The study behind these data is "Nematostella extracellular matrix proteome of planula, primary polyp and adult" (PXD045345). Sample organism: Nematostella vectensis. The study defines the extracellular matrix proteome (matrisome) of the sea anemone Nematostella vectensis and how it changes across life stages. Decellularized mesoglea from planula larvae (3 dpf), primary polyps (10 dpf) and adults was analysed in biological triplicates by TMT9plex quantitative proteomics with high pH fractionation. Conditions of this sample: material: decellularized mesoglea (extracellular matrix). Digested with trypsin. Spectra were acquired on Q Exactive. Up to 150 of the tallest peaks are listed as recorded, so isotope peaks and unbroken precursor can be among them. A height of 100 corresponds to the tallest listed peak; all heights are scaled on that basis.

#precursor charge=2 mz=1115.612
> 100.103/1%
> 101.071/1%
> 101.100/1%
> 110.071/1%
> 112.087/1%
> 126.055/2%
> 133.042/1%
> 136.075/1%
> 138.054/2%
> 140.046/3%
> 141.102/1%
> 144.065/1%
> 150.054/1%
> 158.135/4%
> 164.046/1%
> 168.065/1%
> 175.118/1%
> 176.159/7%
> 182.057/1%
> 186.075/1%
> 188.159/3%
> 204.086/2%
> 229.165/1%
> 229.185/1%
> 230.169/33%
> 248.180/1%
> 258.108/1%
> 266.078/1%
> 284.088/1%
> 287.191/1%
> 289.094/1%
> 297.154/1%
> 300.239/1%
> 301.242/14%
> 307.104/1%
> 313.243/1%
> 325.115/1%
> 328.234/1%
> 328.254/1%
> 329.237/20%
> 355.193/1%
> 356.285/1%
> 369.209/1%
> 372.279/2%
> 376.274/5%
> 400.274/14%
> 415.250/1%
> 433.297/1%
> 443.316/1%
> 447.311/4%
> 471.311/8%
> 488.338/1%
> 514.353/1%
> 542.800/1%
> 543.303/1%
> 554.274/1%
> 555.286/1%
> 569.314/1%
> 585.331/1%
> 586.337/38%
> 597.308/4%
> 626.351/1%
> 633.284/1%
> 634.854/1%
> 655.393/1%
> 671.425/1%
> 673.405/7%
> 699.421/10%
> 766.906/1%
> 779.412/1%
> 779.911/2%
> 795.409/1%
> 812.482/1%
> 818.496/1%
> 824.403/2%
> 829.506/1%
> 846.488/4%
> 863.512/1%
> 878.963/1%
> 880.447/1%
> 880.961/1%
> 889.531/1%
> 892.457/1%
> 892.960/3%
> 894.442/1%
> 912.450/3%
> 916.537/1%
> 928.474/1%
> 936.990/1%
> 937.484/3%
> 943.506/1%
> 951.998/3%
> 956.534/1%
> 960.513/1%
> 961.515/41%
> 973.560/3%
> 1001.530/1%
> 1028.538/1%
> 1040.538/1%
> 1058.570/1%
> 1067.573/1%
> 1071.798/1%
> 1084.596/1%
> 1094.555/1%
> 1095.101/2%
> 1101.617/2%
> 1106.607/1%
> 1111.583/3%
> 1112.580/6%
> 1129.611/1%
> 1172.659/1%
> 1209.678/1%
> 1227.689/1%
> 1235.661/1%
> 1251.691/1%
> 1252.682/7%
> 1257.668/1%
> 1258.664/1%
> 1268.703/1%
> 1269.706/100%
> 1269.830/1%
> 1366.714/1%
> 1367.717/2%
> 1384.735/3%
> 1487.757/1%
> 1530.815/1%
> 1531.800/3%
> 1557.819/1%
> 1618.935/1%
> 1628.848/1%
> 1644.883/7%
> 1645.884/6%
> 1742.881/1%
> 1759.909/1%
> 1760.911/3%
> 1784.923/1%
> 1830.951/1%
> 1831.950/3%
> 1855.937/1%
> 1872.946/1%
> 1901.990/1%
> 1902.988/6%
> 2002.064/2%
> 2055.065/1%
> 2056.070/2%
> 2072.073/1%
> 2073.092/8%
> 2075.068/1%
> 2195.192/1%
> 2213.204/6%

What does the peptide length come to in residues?
A total of 17 residues.

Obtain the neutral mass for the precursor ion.
It is 2229.209 Da, since (m/z − 1.00728) × 2 gives that value.

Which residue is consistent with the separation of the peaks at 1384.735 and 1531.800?
Spacing 147.065 -> phenylalanine (F), residue mass 147.068.

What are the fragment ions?
376.27 -> y1 +K[+229.1629]; 447.31 -> y2 +A; 673.41 -> y4 +PE; 829.51 -> y5 +R; 916.54 -> y6 +S; 973.56 -> y7 +G; 1101.62 -> y8 +Q; 1172.66 -> y9 +A; 1269.71 -> y10 +P; 1384.74 -> y11 +D; 1531.80 -> y12 +F; 1644.88 -> y13 +I; 1759.91 -> y14 +D; 1830.95 -> y15 +A; 1901.99 -> y16 +A; 329.24 -> b1 +[+229.1629]-V; 400.27 -> b2 +A; 471.31 -> b3 +A; 586.34 -> b4 +D; 699.42 -> b5 +I; 846.49 -> b6 +F; 961.52 -> b7 +D; 1058.57 -> b8 +P; 1129.61 -> b9 +A; 1257.67 -> b10 +Q; 1557.82 -> b13 +GSR; 779.41 -> b13^2; 892.46 -> b15^2 +PE; 655.39 -> y4-H2O; 812.48 -> y5-NH3; 956.53 -> y7-NH3; 1084.60 -> y8-NH3; 542.80 -> y8-NH3^2; 1251.69 -> y10-H2O; 1252.68 -> y10-NH3; 626.35 -> y10-H2O^2; 1366.71 -> y11-H2O; 1367.72 -> y11-NH3; 1742.88 -> y14-NH3; 943.51 -> b7-H2O; 1111.58 -> b9-H2O; 301.24 -> a1; 372.28 -> a2; 443.32 -> a3; 671.43 -> a5; 818.50 -> a6; 1106.61 -> precursor-H2O^2; 258.11 -> internal AAD; 297.15 -> internal PAQ; 597.31 -> internal PAQGSR; 101.07 -> immonium Q; 112.09 -> immonium R-NH3; 230.17 -> intact tag; 1645.88 -> y13 isotope

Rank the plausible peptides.
[+229.1629]-VAADIFDPAQGSRPEAK[+229.1629]
ID confidence: 99%

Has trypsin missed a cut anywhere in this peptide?
Count: 0.